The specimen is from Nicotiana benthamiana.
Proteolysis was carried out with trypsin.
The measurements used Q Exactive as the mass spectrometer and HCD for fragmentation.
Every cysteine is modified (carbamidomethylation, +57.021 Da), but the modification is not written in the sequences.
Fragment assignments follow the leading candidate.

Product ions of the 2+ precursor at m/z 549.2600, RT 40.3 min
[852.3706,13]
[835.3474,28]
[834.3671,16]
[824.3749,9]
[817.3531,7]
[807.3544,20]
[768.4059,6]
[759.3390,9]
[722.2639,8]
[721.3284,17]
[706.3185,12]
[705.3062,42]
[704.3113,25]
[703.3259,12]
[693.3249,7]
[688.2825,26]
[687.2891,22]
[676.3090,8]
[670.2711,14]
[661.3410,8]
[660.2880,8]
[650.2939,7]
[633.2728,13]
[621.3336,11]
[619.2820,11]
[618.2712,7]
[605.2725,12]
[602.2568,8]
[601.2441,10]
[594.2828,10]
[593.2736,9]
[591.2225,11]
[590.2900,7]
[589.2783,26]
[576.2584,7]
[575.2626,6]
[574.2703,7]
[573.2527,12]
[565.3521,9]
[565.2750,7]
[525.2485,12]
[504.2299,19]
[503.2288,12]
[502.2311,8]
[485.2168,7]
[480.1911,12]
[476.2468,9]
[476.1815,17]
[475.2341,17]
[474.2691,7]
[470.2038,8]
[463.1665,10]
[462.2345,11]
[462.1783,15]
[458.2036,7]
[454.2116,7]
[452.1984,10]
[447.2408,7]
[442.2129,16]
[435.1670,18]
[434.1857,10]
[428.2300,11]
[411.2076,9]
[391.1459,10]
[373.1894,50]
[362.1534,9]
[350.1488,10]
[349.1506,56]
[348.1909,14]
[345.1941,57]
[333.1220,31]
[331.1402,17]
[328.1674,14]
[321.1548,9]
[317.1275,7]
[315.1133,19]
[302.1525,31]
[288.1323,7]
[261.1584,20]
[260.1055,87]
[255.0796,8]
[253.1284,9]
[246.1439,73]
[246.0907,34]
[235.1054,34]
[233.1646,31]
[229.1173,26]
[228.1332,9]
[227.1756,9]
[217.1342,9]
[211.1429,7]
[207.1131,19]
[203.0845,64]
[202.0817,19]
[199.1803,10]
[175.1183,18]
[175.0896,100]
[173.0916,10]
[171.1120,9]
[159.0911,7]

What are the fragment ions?
175.0896 is a2 | 203.0845 is b2 | 228.1332 is y2-H2O | 229.1173 is y2-NH3 | 246.1439 is y2 | 260.1055 is b3 | 302.1525 is internal MGI | 315.1133 is internal MNS-H2O | 331.1402 is internal NSF-H2O | 333.1220 is internal MNS | 345.1941 is a4 | 348.1909 is internal SFI | 349.1506 is internal NSF | 373.1894 is b4 | 462.2345 is y4-H2O | 480.1911 is internal MNSF | 504.2299 is b5 | 594.2828 is y5 | 601.2441 is b6-NH3 | 618.2712 is b6 | 687.2891 is b7-H2O | 688.2825 is b7-NH3 | 705.3062 is b7 | 824.3749 is a8 | 834.3671 is b8-H2O | 835.3474 is b8-NH3 | 852.3706 is b8

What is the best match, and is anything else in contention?
  AMGIMNSFIN (prob. 99%)

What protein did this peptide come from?
Histone H2B (HIS2B, P93354, Nicotiana tabacum), residues 80 to 89; number of other genes with the same peptide: 23.